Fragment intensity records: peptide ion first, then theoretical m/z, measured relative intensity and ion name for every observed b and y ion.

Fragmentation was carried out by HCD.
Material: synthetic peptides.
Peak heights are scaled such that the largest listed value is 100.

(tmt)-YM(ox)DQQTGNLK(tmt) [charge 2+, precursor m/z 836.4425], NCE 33
{376.276, 100} y1
{393.234, 63} b1
{489.360, 34} y2
{540.269, 16} b2
{603.403, 16} y3
{655.296, 87} b3
{660.424, 47} y4
{761.472, 56} y5
{783.354, 17} b4
{889.530, 28} y6
{911.413, 14} b5
{1012.461, 8} b6
{1017.589, 87} y7
{1132.616, 16} y8
{1183.525, 14} b8
{1279.651, 11} y9
{1296.609, 14} b9

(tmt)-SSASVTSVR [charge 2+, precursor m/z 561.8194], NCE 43
{175.119, 87} y1
{274.187, 10} y2
{317.202, 9} b1
{404.234, 12} b2
{462.267, 8} y4
{475.271, 25} b3
{562.303, 100} b4
{648.367, 12} y6
{661.372, 36} b5
{719.405, 12} y7
{806.437, 22} y8
{849.452, 20} b7

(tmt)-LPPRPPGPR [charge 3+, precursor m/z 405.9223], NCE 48
{175.119, 20} y1
{213.627, 3} y4(2+)
{262.153, 5} y5(2+)
{272.172, 5} y2
{329.193, 7} y3
{340.204, 1} y6(2+)
{343.254, 100} b1
{347.234, 7} b4(2+)
{388.730, 4} y7(2+)
{395.760, 3} b5(2+)
{426.246, 29} y4
{437.256, 7} y8(2+)
{440.307, 4} b2
{472.798, 2} b7(2+)
{523.299, 29} y5

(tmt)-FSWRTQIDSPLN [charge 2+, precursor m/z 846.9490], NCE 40
{133.061, 9} y1
{246.145, 8} y2
{343.198, 13} y3
{377.239, 17} b1
{430.230, 3} y4
{464.271, 16} b2
{518.282, 13} b6(2+)
{574.824, 6} b7(2+)
{632.338, 100} b8(2+)
{650.350, 11} b3
{658.341, 1} y6
{675.854, 14} b9(2+)
{724.380, 11} b10(2+)
{780.922, 2} b11(2+)
{806.451, 3} b4
{887.447, 7} y8
{907.499, 4} b5
{1035.557, 6} b6
{1148.641, 2} b7
{1229.627, 2} y10
{1263.668, 13} b8
{1350.700, 2} b9

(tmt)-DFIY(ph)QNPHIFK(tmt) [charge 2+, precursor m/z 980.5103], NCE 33
{345.197, 76} b1
{376.276, 70} y1
{492.266, 42} b2
{523.344, 100} y2
{605.350, 36} b3
{636.428, 41} y3
{662.800, 18} b8(2+)
{678.339, 5} y8(2+)
{719.342, 6} b9(2+)
{773.487, 14} y4
{792.876, 9} b10(2+)
{808.415, 18} y10(2+)
{848.379, 22} b4
{870.540, 97} y5
{976.438, 26} b5
{984.583, 17} y6
{1090.481, 62} b6
{1112.641, 12} y7
{1324.593, 21} b8
{1355.671, 12} y8
{1437.677, 15} b9
{1468.755, 8} y9
{1584.745, 8} b10
{1615.823, 18} y10

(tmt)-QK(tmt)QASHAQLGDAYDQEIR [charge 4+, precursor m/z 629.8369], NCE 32
{175.119, 6} y1
{288.203, 10} y2
{380.229, 21} b6(3+)
{403.908, 27} b7(3+)
{412.201, 3} y6(2+)
{417.246, 3} y3
{446.595, 100} b8(3+)
{457.795, 4} b4(2+)
{484.289, 29} b9(3+)
{501.311, 20} b5(2+)
{503.296, 15} b10(3+)
{541.639, 55} b11(3+)
{545.304, 18} y4
{565.318, 25} b12(3+)
{569.840, 37} b6(2+)
{590.286, 2} y10(2+)
{605.359, 40} b7(2+)
{658.014, 10} b14(3+)
{660.331, 19} y5
{669.388, 25} b8(2+)
{725.930, 3} b9(2+)
{743.715, 2} b16(3+)
{754.441, 3} b10(2+)
{811.954, 7} b11(2+)
{823.394, 18} y6
{847.473, 6} b12(2+)
{894.432, 16} y7
{986.518, 2} b14(2+)
{1009.458, 9} y8
{1066.480, 34} y9
{1179.564, 15} y10
{1307.623, 2} y11

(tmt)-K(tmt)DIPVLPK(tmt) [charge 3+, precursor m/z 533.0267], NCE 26
{237.168, 9} y2(2+)
{293.710, 3} y3(2+)
{294.218, 2} b1(2+)
{351.731, 100} b2(2+)
{376.276, 4} y1
{391.771, 11} y5(2+)
{408.273, 97} b3(2+)
{456.800, 9} b4(2+)
{473.328, 63} y2
{505.826, 4} y7(2+)
{506.334, 38} b5(2+)
{562.876, 61} b6(2+)
{586.413, 14} y3
{587.428, 3} b1
{685.481, 3} y4
{702.455, 4} b2
{782.534, 36} y5
{815.539, 8} b3
{895.618, 12} y6
{1011.660, 2} b5
{1124.744, 3} b6

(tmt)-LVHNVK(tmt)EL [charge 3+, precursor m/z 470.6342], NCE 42
{132.102, 2} y1
{290.194, 37} b3(2+)
{343.254, 57} b1
{347.216, 30} b4(2+)
{396.750, 1} b5(2+)
{442.323, 100} b2
{579.382, 19} b3
{618.402, 18} y3
{693.424, 4} b4
{717.471, 5} y4
{792.493, 2} b5
{831.514, 4} y5

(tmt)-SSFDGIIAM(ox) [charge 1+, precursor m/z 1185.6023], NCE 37
{166.053, 5} y1
{237.090, 3} y2
{317.202, 14} b1
{404.234, 17} b2
{551.303, 9} b3
{666.330, 86} b4
{723.351, 100} b5
{836.435, 59} b6
{949.519, 21} b7
{1020.556, 6} b8